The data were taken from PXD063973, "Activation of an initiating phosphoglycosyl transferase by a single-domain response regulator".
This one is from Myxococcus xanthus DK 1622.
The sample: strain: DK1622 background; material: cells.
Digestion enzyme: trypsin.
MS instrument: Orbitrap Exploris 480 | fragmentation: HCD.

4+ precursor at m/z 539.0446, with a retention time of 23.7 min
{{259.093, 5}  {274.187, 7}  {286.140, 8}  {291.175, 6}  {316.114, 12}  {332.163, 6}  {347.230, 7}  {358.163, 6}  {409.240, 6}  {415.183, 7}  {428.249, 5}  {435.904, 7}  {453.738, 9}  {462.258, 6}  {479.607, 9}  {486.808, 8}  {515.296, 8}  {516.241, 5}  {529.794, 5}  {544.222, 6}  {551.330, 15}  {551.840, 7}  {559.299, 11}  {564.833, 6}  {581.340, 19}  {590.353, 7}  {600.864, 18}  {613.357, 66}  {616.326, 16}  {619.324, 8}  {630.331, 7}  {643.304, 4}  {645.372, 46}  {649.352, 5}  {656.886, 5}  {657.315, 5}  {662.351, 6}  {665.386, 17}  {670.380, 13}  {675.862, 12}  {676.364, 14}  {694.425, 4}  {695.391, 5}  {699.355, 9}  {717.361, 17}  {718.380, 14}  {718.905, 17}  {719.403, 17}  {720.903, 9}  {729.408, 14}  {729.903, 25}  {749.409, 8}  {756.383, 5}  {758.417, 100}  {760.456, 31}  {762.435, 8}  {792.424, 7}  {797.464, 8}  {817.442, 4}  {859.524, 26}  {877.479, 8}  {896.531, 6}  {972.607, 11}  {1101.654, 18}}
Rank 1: AKIDMASPNPVLRDPPIYR 0.99
Formula: C96H157N27O27S; Calculated mass: 2152.1463 Da; Precursor error: +1.4 ppm; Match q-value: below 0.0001; Taxon: Myxococcus xanthus
Interpreted peaks: 409.240 is y10+++, 428.249 is b4, 479.607 is y12+++, 515.296 is y8++, 559.299 is b5, 564.833 is y9++, 581.340 is int(PVLRD), 613.357 is y10++, 630.331 is b6, 645.372 is y5, 670.380 is y11++, 699.355 is b7-H2O, 717.361 is b7, 718.905 is y12++, 719.403 is y12++ M+1
Likely also present: VGEEVEIVGIKDTVK, 3+, precursor 538.97. Ions: 286.140 is b3, 347.230 is y3, 415.183 is b4, 462.258 is y4, 590.353 is y5, 756.383 is b7, 760.456 is y7, 859.524 is y8, 972.607 is y9, 1101.654 is y10